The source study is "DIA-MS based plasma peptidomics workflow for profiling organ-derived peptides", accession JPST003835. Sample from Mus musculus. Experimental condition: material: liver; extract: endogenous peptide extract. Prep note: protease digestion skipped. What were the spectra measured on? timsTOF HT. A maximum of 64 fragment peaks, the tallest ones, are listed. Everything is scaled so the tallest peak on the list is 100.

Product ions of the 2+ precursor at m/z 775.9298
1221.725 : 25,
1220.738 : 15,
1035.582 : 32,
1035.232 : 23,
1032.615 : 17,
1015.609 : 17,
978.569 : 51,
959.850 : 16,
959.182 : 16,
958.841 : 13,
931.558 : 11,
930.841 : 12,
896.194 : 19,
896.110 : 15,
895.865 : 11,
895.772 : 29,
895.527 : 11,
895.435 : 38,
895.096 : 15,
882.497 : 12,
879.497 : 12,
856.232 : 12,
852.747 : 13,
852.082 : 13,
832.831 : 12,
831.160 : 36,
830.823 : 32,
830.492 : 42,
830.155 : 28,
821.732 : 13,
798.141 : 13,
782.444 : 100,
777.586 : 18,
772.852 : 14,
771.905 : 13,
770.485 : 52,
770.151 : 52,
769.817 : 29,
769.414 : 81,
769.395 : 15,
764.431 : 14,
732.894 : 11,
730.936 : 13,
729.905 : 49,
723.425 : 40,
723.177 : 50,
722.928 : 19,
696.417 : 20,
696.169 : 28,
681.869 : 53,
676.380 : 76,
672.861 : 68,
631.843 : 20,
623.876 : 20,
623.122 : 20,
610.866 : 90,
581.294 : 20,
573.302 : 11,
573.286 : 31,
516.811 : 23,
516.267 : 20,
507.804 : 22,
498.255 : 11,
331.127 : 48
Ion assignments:
516.267	y5
573.286	y6
769.414	y8
882.497	y9
1220.738	y12
610.866	y12^2
331.127	b4
782.444	b8
879.497	b9
978.569	b10
1035.582	b11
681.869	b14^2
498.255	y5-H2O
764.431	b8-H2O
672.861	b14-H2O^2
729.905	b15-NH3^2
581.294	int. PVGPET
Top hit: DSGAPIKIPVGPETLG [probable]
Mods: none
Calculated monoisotopic mass: 1549.8352 Da
Mass error: +6.4 ppm
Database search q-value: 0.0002
Organism: Mus musculus